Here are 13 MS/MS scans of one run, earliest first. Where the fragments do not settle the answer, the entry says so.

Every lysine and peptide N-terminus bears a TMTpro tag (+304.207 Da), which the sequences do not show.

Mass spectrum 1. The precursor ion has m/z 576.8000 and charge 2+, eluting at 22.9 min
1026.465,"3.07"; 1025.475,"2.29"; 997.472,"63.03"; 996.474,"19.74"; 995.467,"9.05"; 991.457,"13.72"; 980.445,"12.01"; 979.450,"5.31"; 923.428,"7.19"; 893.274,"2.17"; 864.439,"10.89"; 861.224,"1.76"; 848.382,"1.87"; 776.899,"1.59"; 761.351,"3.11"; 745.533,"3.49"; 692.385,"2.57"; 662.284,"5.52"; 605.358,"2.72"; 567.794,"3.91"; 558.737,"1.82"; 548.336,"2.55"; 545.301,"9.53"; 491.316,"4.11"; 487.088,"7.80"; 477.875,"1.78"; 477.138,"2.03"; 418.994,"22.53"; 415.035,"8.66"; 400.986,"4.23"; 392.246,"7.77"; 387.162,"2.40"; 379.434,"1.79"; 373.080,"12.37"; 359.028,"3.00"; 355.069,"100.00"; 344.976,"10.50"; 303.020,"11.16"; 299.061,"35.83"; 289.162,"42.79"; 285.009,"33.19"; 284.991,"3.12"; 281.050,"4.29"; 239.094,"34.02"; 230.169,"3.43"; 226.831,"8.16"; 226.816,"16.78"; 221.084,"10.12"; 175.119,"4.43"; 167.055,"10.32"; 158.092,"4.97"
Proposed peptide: SVGGSGDGGR - 0.99
Error: -0.1 ppm | Explained intensity: 16% | Cleavages seen: 7 of 9 | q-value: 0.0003 | Precursor neutral mass: 1151.585 Da
What each peak is: 158.092: y1-NH3, 175.119: y1, 289.162: y3, 387.162: y4-NH3, 392.246: b1, 491.316: b2, 548.336: b3, 567.794: precursor-H2O++, 605.358: b4, 662.284: y8, 692.385: b5, 761.351: y9, 864.439: b7

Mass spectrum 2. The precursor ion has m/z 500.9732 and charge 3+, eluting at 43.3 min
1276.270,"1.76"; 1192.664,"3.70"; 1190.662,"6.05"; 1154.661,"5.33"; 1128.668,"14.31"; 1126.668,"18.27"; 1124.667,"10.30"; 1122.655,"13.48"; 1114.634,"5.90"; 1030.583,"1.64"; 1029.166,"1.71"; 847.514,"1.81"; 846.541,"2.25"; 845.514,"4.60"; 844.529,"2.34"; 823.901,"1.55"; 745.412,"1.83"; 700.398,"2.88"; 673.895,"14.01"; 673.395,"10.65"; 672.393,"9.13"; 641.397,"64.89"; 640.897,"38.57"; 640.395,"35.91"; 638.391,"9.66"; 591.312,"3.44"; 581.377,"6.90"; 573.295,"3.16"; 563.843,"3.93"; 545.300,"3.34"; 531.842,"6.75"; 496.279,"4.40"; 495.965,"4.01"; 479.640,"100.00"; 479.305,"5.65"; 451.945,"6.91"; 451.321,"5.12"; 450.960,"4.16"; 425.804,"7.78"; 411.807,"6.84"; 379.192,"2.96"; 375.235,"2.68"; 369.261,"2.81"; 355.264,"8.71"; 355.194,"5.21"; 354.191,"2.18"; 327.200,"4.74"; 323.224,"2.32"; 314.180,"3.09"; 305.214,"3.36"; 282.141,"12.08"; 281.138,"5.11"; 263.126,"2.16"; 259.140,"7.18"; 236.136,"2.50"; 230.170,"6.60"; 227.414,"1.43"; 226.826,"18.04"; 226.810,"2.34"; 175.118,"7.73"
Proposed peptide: KLM[+15.9949]EVTR - 0.90
Error: -0.9 ppm | Explained intensity: 28% | Cleavages seen: 4 of 6 | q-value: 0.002 | Precursor neutral mass: 1499.898 Da
What each peak is: 175.118: y1, 259.140: y2-NH3, 305.214: whole tag, 369.261: b1++, 375.235: y3, 425.804: b2++, 479.640: precursor-CH4SO+++, 563.843: b4++, 700.398: y6-CH4SO, 1126.668: b4

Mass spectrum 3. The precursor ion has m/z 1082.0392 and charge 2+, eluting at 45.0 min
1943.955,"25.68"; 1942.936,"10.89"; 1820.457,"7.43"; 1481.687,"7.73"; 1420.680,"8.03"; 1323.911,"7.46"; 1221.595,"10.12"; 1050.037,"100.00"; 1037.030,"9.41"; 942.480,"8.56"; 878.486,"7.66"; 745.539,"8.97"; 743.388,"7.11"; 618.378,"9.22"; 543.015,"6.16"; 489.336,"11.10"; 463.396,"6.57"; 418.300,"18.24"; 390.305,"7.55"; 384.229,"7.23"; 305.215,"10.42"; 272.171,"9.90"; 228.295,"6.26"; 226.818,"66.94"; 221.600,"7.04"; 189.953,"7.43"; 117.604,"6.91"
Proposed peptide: LAESEASNDQAPVQM[+15.9949]PR - 0.90
Error: +1.9 ppm | Explained intensity: 52% | Cleavages seen: 6 of 16 | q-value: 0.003 | Precursor neutral mass: 2162.064 Da
What each peak is: 272.171: y2, 305.215: whole tag, 390.305: a1, 418.300: b1, 489.336: b2, 618.378: b3, 743.388: y6, 878.486: y8-CH4SO, 942.480: y8, 1050.037: precursor-CH4SO++, 1221.595: b9, 1420.680: b11

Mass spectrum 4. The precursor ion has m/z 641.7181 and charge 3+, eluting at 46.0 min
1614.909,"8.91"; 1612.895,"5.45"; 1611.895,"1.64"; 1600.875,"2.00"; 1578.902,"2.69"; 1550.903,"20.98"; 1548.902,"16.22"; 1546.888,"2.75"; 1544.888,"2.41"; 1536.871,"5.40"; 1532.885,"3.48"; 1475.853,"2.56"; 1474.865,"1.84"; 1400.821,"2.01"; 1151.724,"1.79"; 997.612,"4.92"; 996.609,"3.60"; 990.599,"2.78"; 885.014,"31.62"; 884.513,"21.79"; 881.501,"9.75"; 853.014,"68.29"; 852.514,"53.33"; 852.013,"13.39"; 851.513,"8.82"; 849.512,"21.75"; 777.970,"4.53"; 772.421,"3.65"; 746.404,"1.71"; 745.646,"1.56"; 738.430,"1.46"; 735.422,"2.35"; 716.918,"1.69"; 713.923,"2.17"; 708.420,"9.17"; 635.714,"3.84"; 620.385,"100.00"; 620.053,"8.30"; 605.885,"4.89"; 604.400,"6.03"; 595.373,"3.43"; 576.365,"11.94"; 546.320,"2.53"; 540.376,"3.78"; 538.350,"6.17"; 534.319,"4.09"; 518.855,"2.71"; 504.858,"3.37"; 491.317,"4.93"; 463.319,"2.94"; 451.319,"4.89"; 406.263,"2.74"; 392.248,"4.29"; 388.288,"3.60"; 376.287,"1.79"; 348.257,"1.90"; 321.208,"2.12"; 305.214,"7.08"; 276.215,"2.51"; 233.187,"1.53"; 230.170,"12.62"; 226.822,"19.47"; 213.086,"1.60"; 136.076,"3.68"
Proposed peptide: SVIKDSM[+15.9949]SK - 0.90
Error: -0.2 ppm | Explained intensity: 29% | Cleavages seen: 7 of 8 | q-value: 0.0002 | Precursor neutral mass: 1922.132 Da
What each peak is: 305.214: whole tag, 392.248: b1, 451.319: y1, 463.319: a2, 491.317: b2, 518.855: b4++, 538.350: y2, 576.365: b5++, 604.400: b3, 620.385: precursor-CH4SO+++, 635.714: precursor-H2O+++, 708.420: y7-NH3++, 716.918: y7++, 772.421: y4, 1151.724: b5

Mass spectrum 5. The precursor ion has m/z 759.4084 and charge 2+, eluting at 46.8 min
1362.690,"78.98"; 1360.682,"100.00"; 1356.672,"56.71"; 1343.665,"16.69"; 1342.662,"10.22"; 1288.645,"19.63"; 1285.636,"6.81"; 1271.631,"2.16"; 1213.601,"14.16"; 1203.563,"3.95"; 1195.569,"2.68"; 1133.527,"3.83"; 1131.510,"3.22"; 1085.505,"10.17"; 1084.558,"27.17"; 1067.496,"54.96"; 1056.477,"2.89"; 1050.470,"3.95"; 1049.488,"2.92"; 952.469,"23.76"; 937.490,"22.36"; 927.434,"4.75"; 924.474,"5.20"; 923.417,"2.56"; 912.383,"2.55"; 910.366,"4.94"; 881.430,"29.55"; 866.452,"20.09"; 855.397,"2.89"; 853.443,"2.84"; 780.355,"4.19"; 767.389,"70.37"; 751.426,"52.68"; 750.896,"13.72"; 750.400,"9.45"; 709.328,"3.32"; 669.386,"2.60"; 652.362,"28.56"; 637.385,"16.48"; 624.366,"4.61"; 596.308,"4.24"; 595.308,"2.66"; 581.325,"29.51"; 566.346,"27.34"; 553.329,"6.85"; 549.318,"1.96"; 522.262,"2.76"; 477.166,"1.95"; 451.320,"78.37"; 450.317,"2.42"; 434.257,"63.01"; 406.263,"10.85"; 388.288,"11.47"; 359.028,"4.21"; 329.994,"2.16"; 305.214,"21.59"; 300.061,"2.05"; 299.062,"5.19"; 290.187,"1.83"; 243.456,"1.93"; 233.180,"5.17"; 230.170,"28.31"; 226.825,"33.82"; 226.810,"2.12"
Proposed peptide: EFADNADK - 0.99
Error: +0.2 ppm | Explained intensity: 57% | Cleavages seen: 7 of 7 | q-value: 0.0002 | Precursor neutral mass: 1516.802 Da
What each peak is: 305.214: whole tag, 406.263: a1, 434.257: b1, 451.320: y1, 549.318: y2-NH3, 553.329: a2, 566.346: y2, 581.325: b2, 624.366: a3, 637.385: y3, 652.362: b3, 750.400: precursor-H2O++, 750.896: precursor-NH3++, 751.426: y4, 767.389: b4, 866.452: y5, 881.430: b5, 924.474: a6, 937.490: y6, 952.469: b6, 1049.488: b7-H2O, 1050.470: b7-NH3, 1067.496: b7, 1084.558: y7

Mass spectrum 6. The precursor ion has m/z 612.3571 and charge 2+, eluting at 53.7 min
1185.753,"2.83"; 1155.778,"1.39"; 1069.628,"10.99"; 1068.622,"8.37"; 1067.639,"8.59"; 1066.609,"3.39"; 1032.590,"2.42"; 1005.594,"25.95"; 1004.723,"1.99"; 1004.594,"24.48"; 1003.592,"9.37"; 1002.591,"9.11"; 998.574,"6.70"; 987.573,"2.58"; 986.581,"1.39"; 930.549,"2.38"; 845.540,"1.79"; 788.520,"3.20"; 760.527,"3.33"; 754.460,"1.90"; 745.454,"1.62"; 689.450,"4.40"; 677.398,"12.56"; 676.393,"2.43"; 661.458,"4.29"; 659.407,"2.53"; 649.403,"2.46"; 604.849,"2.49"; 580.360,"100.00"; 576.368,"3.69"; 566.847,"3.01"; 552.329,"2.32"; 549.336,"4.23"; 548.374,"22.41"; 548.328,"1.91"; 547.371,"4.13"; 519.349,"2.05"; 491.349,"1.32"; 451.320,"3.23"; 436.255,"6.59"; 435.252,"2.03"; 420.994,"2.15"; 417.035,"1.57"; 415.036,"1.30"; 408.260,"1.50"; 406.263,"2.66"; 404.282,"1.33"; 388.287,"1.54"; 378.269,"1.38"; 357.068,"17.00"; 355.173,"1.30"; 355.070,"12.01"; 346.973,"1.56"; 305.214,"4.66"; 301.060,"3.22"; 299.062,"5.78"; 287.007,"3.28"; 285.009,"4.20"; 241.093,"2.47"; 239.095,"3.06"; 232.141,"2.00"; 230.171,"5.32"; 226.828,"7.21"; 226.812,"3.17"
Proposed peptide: TLGIVGM[+15.9949]GR - 0.90
Error: -2.6 ppm | Explained intensity: 39% | Cleavages seen: 7 of 8 | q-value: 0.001 | Precursor neutral mass: 1222.700 Da
What each peak is: 232.141: y2, 305.214: whole tag, 378.269: a1, 406.263: b1, 491.349: a2, 519.349: b2, 548.374: a3, 576.368: b3, 580.360: precursor-CH4SO++, 661.458: a4, 689.450: b4, 754.460: y8-CH4SO, 760.527: a5, 788.520: b5, 845.540: b6

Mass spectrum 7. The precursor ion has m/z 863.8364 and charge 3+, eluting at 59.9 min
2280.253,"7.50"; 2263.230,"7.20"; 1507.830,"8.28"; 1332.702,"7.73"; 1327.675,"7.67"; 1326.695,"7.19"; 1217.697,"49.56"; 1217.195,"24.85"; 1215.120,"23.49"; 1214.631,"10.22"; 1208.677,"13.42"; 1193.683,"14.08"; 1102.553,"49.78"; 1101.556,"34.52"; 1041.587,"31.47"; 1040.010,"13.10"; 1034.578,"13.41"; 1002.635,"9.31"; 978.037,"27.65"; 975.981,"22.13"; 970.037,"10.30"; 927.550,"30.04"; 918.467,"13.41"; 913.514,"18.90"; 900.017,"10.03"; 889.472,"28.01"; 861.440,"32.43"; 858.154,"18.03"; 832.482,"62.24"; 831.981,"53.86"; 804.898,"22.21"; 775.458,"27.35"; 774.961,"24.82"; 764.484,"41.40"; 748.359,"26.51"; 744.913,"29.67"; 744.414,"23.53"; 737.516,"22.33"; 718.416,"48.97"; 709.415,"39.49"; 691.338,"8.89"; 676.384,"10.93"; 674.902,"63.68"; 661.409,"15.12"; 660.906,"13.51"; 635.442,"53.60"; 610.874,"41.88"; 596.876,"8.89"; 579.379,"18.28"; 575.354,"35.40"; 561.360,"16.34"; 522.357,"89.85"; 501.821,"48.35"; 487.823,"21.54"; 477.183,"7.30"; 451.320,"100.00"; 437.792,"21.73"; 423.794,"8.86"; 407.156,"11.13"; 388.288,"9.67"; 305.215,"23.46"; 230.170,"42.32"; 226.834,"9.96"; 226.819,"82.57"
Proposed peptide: KHQFAQSLNYEIAK - 0.99
Error: -0.9 ppm | Explained intensity: 55% | Cleavages seen: 13 of 13 | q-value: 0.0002 | Precursor neutral mass: 2588.487 Da
What each peak is: 305.215: whole tag, 407.156: internal NYE, 437.792: b2++, 451.320: y1, 501.821: b3++, 522.357: y2, 575.354: b4++, 610.874: b5++, 635.442: y3, 674.902: b6++, 676.384: y9-H2O++, 709.415: b7-H2O++, 718.416: b7++, 737.516: b1, 764.484: y4, 774.961: b8++, 775.458: b8++ isotope, 831.981: b9++, 832.482: b9++ isotope, 913.514: b10++, 927.550: y5, 978.037: b11++, 1002.635: b3, 1034.578: b12++, 1041.587: y6

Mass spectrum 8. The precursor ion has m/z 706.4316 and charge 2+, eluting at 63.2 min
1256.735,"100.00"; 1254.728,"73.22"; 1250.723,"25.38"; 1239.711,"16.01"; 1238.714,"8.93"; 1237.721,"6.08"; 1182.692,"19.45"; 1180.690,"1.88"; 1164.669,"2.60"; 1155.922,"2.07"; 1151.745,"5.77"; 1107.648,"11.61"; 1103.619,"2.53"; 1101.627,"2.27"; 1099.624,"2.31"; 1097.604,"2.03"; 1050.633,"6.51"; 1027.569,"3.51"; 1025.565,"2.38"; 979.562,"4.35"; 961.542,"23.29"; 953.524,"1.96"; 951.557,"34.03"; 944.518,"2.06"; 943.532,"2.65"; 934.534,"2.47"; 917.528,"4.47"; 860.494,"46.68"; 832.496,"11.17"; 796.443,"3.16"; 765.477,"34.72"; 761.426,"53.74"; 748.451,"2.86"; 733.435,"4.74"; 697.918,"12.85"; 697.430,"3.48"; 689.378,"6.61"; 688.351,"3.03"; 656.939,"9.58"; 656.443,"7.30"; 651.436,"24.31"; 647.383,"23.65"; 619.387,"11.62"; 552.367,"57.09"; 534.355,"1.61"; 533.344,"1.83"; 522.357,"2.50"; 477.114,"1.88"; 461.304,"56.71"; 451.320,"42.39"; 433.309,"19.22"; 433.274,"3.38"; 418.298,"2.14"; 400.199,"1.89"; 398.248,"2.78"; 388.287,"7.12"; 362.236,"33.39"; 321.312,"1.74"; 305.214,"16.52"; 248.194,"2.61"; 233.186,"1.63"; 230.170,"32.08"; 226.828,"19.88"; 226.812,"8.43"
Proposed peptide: GVWNVTK - 0.99
Error: +0.4 ppm | Explained intensity: 56% | Cleavages seen: 6 of 6 | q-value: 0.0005 | Precursor neutral mass: 1410.849 Da
What each peak is: 305.214: whole tag, 362.236: b1, 400.199: internal VWN, 433.309: a2, 451.320: y1, 461.304: b2, 534.355: y2-H2O, 552.367: y2, 619.387: a3, 647.383: b3, 651.436: y3, 697.430: precursor-H2O++, 697.918: precursor-NH3++, 733.435: a4, 748.451: y4-NH3, 761.426: b4, 765.477: y4, 832.496: a5, 860.494: b5, 934.534: y5-NH3, 943.532: b6-H2O, 944.518: b6-NH3, 951.557: y5, 961.542: b6, 1050.633: y6

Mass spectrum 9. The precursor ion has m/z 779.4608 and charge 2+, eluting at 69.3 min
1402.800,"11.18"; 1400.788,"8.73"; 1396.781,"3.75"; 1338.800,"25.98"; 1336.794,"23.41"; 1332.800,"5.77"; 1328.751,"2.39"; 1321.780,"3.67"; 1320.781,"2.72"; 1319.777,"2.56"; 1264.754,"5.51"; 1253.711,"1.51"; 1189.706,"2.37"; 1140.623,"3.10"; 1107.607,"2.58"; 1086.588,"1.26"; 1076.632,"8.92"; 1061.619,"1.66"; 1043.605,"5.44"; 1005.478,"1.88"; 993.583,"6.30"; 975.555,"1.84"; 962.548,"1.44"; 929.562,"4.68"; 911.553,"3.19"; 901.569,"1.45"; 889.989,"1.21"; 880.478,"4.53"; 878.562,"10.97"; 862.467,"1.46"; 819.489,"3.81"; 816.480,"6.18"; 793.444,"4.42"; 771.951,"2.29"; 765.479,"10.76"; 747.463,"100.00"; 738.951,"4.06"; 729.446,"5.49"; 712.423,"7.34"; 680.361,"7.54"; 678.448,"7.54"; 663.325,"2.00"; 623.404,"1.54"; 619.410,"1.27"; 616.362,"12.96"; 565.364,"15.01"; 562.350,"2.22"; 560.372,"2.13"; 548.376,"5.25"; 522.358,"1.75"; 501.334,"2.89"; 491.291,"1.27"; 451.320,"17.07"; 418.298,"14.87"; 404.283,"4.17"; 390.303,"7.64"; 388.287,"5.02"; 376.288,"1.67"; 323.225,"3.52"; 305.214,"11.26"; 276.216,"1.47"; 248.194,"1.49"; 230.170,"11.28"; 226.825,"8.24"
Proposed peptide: LM[+15.9949]DLSINK - 0.99
Error: -1.5 ppm | Explained intensity: 60% | Cleavages seen: 7 of 7 | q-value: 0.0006 | Precursor neutral mass: 1556.907 Da
What each peak is: 305.214: whole tag, 390.303: a1, 418.298: b1, 451.320: y1, 501.334: b2-CH4SO, 565.364: y2, 616.362: b3-CH4SO, 678.448: y3, 680.361: b3, 729.446: b4-CH4SO, 747.463: y4-H2O, 765.479: y4, 793.444: b4, 816.480: b5-CH4SO, 862.467: b5-H2O, 878.562: y5, 880.478: b5, 929.562: b6-CH4SO, 975.555: b6-H2O, 993.583: y6, 1043.605: b7-CH4SO, 1076.632: y7-CH4SO, 1107.607: b7, 1140.623: y7

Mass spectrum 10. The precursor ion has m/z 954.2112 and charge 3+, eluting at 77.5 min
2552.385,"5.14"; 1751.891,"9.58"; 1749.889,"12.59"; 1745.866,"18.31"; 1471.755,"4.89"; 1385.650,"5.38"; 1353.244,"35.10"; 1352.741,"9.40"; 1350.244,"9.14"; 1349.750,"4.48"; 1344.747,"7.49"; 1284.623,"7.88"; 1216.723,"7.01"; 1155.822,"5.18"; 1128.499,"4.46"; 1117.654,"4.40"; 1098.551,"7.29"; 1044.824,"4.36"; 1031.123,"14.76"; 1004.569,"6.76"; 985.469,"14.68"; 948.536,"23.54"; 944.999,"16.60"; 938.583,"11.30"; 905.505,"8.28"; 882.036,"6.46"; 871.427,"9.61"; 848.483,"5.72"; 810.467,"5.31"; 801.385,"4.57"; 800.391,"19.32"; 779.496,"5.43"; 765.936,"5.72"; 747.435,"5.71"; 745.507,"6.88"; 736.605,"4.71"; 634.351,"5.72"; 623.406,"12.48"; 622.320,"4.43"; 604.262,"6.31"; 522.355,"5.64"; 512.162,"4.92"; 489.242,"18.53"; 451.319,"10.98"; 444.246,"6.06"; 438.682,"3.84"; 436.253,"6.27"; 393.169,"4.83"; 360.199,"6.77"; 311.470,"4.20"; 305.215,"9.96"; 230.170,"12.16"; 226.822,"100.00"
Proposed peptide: NTNITGVIVNKLNAPVDEQGR - 0.99
Error: +1.9 ppm | Explained intensity: 35% | Cleavages seen: 15 of 20 | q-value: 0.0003 | Precursor neutral mass: 2859.612 Da
What each peak is: 305.215: whole tag, 360.199: y3, 489.242: y4, 604.262: y5, 634.351: b3, 747.435: b4, 765.936: y11++, 800.391: y7, 848.483: b5, 871.427: y8, 882.036: b11++, 905.505: b6, 938.583: b12++, 948.536: precursor-NH3+++, 985.469: y9, 1004.569: b7, 1031.123: b14++, 1098.551: y10, 1117.654: b8, 1216.723: b9

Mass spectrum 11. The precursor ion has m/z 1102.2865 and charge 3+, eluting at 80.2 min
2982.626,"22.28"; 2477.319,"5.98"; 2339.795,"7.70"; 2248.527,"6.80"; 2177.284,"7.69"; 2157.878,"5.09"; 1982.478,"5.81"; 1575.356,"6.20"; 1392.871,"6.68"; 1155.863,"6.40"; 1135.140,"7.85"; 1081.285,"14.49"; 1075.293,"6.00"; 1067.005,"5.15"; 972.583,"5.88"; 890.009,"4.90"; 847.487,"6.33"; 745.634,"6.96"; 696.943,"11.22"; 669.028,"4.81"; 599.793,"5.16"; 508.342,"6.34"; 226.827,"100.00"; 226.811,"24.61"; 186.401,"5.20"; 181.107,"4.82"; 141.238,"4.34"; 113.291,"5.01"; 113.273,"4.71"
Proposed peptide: ETNVVLKPGMTFTIEPM[+15.9949]VNAGK - 0.55
Precursor neutral mass: 3303.838 Da
What each peak is: 508.342: y2, 696.943: b7++, 847.487: b5, 890.009: b11++, 972.583: y7-CH4SO, 1135.140: b15++, 1392.871: b7

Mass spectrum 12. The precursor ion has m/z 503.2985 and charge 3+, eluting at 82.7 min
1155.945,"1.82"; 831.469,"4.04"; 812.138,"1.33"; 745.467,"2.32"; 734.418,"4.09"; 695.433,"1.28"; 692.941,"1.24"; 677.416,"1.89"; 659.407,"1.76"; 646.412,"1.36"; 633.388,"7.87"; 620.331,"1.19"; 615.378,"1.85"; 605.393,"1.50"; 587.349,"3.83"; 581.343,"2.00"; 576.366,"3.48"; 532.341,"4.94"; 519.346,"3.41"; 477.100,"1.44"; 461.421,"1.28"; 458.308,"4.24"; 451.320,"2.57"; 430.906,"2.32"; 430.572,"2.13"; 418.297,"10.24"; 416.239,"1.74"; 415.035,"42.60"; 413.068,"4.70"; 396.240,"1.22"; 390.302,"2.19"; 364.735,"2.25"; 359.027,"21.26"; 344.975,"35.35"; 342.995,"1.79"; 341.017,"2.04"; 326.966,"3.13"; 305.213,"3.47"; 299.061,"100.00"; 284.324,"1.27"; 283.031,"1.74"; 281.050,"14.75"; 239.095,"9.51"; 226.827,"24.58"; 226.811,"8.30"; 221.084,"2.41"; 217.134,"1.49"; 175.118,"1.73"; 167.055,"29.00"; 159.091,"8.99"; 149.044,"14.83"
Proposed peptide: ITGTPFEALVR - 0.90
Error: +0.4 ppm | Explained intensity: 11% | Cleavages seen: 8 of 10 | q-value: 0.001 | Precursor neutral mass: 1506.874 Da
What each peak is: 175.118: y1, 305.213: whole tag, 390.302: a1, 416.239: y7++, 418.297: b1, 458.308: y4, 519.346: b2, 576.366: b3, 587.349: y5, 659.407: b4-H2O, 677.416: b4, 734.418: y6, 831.469: y7

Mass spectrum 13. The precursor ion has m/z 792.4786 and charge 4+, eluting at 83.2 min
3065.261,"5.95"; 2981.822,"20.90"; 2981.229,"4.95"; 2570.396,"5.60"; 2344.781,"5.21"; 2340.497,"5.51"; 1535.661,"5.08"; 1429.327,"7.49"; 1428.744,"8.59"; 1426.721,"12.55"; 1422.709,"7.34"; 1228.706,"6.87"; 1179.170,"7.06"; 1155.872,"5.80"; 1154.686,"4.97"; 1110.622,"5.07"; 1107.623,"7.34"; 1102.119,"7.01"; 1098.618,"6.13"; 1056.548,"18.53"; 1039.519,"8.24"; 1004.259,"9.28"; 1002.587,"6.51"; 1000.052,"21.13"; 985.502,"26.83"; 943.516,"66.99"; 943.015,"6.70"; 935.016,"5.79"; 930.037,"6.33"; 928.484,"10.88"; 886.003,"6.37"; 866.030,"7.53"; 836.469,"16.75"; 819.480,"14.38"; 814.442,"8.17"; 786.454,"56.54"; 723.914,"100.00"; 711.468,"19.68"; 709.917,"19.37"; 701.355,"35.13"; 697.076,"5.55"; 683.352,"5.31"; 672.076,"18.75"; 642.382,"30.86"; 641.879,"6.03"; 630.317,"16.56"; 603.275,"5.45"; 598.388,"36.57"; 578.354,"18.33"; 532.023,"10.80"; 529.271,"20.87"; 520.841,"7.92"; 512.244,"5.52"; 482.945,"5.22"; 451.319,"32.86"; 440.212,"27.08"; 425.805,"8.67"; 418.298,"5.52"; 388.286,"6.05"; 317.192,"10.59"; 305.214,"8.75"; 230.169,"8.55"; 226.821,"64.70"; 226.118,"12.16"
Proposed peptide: LKPVKDYQEIDDVLFK - 0.99
Error: +1.8 ppm | Explained intensity: 24% | Cleavages seen: 9 of 15 | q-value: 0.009 | Precursor neutral mass: 3165.885 Da
What each peak is: 305.214: whole tag, 418.298: b1, 425.805: b2++, 451.319: y1, 532.023: b6+++, 598.388: y2, 672.076: b9+++, 711.468: y3, 786.454: b12+++, 819.480: b13+++, 1102.119: y13-NH3++, 1110.622: y13++, 1179.170: b12++, 1228.706: b13++

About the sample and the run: Digestion of the proteins employed trypsin. These spectra were measured on Orbitrap Fusion Lumos.